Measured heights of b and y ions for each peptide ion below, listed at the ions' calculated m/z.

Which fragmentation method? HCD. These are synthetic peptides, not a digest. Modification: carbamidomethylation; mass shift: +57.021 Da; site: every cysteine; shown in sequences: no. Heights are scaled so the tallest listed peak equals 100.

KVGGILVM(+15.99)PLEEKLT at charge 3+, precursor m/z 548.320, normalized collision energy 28
120.066 / 17.0 = y1, 228.171 / 3.0 = b2, 233.150 / 4.0 = y2, 284.694 / 5.0 = b6++, 285.192 / 2.0 = b3, 334.229 / 29.0 = b7++, 342.214 / 2.0 = b4, 361.245 / 9.0 = y3, 407.746 / 39.0 = b8++, 415.237 / 61.0 = y7++
455.298 / 19.0 = b5, 456.273 / 5.0 = b9++, 488.755 / 21.0 = y8++, 490.287 / 11.0 = y4, 538.289 / 1.0 = y9++, 568.382 / 67.0 = b6, 619.330 / 22.0 = y5, 667.450 / 100.0 = b7, 705.905 / 1.0 = b13++, 732.414 / 7.0 = y6
762.447 / 3.0 = b14++, 814.486 / 24.0 = b8, 829.467 / 85.0 = y7, 976.502 / 4.0 = y8

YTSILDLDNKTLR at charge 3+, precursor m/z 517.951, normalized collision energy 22
265.118 / 20.0 = b2, 316.198 / 3.0 = y5++, 430.253 / 4.0 = y7++, 487.767 / 3.0 = y8++, 544.309 / 14.0 = y9++, 600.851 / 8.0 = y10++, 644.367 / 100.0 = y11++, 694.891 / 23.0 = y12++

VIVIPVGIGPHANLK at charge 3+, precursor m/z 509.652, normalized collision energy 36
147.113 / 8.0 = y1, 213.160 / 100.0 = b2, 260.197 / 4.0 = y2, 291.672 / 1.0 = y5++, 312.228 / 23.0 = b3, 340.198 / 2.0 = y6++, 368.709 / 7.0 = y7++, 374.240 / 7.0 = y3, 425.251 / 3.0 = y8++, 445.277 / 11.0 = y4
453.761 / 18.0 = y9++, 503.296 / 12.0 = y10++, 551.822 / 35.0 = y11++, 582.336 / 7.0 = y5, 608.364 / 2.0 = y12++, 679.389 / 20.0 = y6, 736.410 / 47.0 = y7, 849.494 / 9.0 = y8, 906.516 / 62.0 = y9, 1005.584 / 19.0 = y10
1102.637 / 21.0 = y11

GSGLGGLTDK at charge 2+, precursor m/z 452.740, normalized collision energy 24
145.061 / 13.0 = b2, 147.113 / 2.0 = y1, 202.082 / 4.0 = b3, 262.140 / 3.0 = y2, 315.166 / 10.0 = b4, 352.203 / 4.0 = y7++, 363.187 / 5.0 = y3, 372.188 / 2.0 = b5, 380.714 / 6.0 = y8++, 424.230 / 6.0 = y9++
476.271 / 2.0 = y4, 533.293 / 13.0 = y5, 590.314 / 100.0 = y6, 703.398 / 10.0 = y7, 760.420 / 32.0 = y8

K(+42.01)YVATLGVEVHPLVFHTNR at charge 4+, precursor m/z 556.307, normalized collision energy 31
175.119 / 5.0 = y1, 334.176 / 38.0 = b2, 390.210 / 14.0 = y3, 433.245 / 24.0 = b3, 492.275 / 28.0 = y8++, 502.277 / 6.0 = b9++, 504.282 / 5.0 = b4, 527.268 / 12.0 = y4, 539.967 / 5.0 = y14+++, 551.811 / 12.0 = b10++
560.804 / 27.0 = y9++, 605.329 / 12.0 = b5, 610.338 / 11.0 = y10++, 674.337 / 12.0 = y5, 674.860 / 23.0 = y11++, 724.394 / 15.0 = y12++, 752.905 / 100.0 = y13++, 773.405 / 7.0 = y6, 809.447 / 23.0 = y14++, 859.970 / 23.0 = y15++
886.489 / 5.0 = y7, 895.489 / 16.0 = y16++, 983.542 / 78.0 = y8, 1120.601 / 6.0 = y9

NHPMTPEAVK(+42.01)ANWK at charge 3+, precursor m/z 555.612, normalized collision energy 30
147.113 / 26.0 = y1, 252.109 / 27.0 = b2, 333.192 / 16.0 = y2, 339.655 / 5.0 = b6++, 344.692 / 16.0 = y5++, 349.162 / 2.0 = b3, 394.227 / 22.0 = y6++, 404.176 / 9.0 = b7++, 429.745 / 3.0 = y7++, 439.695 / 12.0 = b8++
447.235 / 20.0 = y3, 480.202 / 14.0 = b4, 518.272 / 61.0 = y4, 542.793 / 22.0 = y9++, 574.282 / 3.0 = b10++, 581.250 / 62.0 = b5, 688.378 / 100.0 = y5, 787.446 / 45.0 = y6, 807.345 / 49.0 = b7, 858.483 / 46.0 = y7
878.383 / 43.0 = b8, 977.451 / 16.0 = b9, 987.526 / 6.0 = y8, 1084.579 / 6.0 = y9

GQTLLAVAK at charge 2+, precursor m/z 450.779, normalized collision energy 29
147.113 / 13.0 = y1, 186.087 / 52.0 = b2, 218.150 / 25.0 = y2, 287.135 / 11.0 = b3, 307.715 / 3.0 = y6++, 317.218 / 17.0 = y3, 388.255 / 32.0 = y4, 501.340 / 52.0 = y5, 614.424 / 39.0 = y6, 715.471 / 100.0 = y7

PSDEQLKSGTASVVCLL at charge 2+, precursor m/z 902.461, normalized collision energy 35
132.102 / 7.0 = y1, 185.092 / 17.0 = b2, 245.186 / 29.0 = y2, 300.119 / 42.0 = b3, 405.217 / 34.0 = y3, 429.162 / 47.0 = b4, 443.219 / 5.0 = b8++, 557.220 / 82.0 = b5, 557.772 / 6.0 = b11++, 601.288 / 36.0 = b12++
603.353 / 3.0 = y5, 650.823 / 20.0 = b13++, 670.304 / 100.0 = b6, 700.357 / 7.0 = b14++, 780.372 / 6.0 = b15++, 798.399 / 30.0 = b7, 885.431 / 15.0 = b8, 942.453 / 6.0 = b9, 1043.500 / 10.0 = b10, 1114.537 / 16.0 = b11
1134.619 / 4.0 = y11, 1201.570 / 23.0 = b12, 1300.638 / 25.0 = b13, 1399.706 / 21.0 = b14

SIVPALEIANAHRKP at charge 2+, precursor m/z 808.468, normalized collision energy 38
116.071 / 24.0 = y1, 201.123 / 100.0 = b2, 400.267 / 12.0 = y3, 537.326 / 12.0 = y4, 574.830 / 7.0 = y10++, 608.363 / 18.0 = y5, 610.349 / 11.0 = y11++, 658.875 / 26.0 = y12++, 722.406 / 17.0 = y6, 793.443 / 41.0 = y7
906.527 / 39.0 = y8, 1035.569 / 37.0 = y9, 1148.653 / 17.0 = y10, 1219.691 / 19.0 = y11, 1316.743 / 89.0 = y12

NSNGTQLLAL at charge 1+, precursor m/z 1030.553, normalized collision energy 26
474.194 / 19.0 = b5, 557.366 / 24.0 = y5, 602.253 / 27.0 = b6, 715.337 / 98.0 = b7, 828.421 / 93.0 = b8, 899.458 / 100.0 = b9

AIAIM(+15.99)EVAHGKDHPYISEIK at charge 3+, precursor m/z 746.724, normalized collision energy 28
147.113 / 16.0 = y1, 185.128 / 37.0 = b2, 256.166 / 41.0 = b3, 260.197 / 34.0 = y2, 369.250 / 3.0 = b4, 425.239 / 4.0 = y7++, 476.271 / 3.0 = y4, 493.769 / 4.0 = y8++, 643.841 / 11.0 = y11++, 645.328 / 4.0 = b6
695.351 / 13.0 = b13++, 712.370 / 17.0 = y12++, 747.889 / 100.0 = y13++, 797.423 / 14.0 = y14++, 849.472 / 27.0 = y7, 861.944 / 15.0 = y15++, 881.951 / 3.0 = b16++, 935.462 / 45.0 = y16++, 986.531 / 4.0 = y8, 989.988 / 24.0 = b18++
992.004 / 19.0 = y17++, 1027.522 / 52.0 = y18++, 1046.530 / 9.0 = b19++